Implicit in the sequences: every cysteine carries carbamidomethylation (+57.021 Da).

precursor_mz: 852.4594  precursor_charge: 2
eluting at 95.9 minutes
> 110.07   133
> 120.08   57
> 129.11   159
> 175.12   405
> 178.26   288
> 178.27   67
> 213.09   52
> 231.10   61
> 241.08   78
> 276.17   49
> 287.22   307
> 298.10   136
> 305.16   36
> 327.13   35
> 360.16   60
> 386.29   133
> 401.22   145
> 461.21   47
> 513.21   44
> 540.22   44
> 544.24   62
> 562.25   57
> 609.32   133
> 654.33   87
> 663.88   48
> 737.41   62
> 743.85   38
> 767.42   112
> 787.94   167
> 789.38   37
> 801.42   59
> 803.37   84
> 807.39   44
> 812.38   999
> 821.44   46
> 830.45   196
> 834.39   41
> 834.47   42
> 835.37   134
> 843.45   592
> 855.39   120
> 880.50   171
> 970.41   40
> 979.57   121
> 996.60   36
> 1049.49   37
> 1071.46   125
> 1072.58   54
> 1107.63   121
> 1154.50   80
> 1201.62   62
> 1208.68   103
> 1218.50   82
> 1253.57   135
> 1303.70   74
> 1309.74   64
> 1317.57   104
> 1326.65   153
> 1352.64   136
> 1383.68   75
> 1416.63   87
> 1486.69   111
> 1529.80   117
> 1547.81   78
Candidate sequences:
  ETFTTQVLLNRPER (confidence 99%)
Elemental formula: C74H122N22O24
Calculated mass: 1702.9002 Da
Precursor error: +2.4 ppm
Matched intensity: 36%
Cleavages seen: 7 of 13
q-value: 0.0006
Source protein: Hypothetical conserved protein (RHE_CH01943, Q2K8V7)
Organism: Rhizobium etli
Measured neutral mass: 1702.904 Da
Order taken from the database: T4-Q6, L8-R11, P12-E13
Ions assigned: 120.08 (immonium F), 175.12 (y1), 213.09 (b2-H2O), 231.10 (b2), 360.16 (b3-H2O), 401.22 (y3), 461.21 (b4-H2O), 562.25 (b5-H2O), 654.33 (y5-NH3), 663.88 (y11++), 737.41 (y12++), 767.42 (y6-NH3), 787.94 (y13++), 789.38 (b7-H2O), 807.39 (b7), 843.45 (precursor-H2O++), 880.50 (y7-NH3), 979.57 (y8-NH3), 996.60 (y8), 1107.63 (y9-NH3), 1208.68 (y10-NH3), 1303.70 (b11), 1529.80 (b13)

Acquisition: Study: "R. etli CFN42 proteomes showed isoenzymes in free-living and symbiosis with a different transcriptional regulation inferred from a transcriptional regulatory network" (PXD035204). Source organism: Rhizobium etli CFN 42. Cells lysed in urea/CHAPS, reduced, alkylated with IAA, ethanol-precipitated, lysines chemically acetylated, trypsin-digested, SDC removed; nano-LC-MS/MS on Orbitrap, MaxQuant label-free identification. The sample: strain: CFN42; material: free-living cells; setting: free-living culture; time: 6 h growth; medium: minimal medium with ammonium chloride and succinate. Digestion was done with trypsin. MS instrument: LTQ | fragmentation: HCD.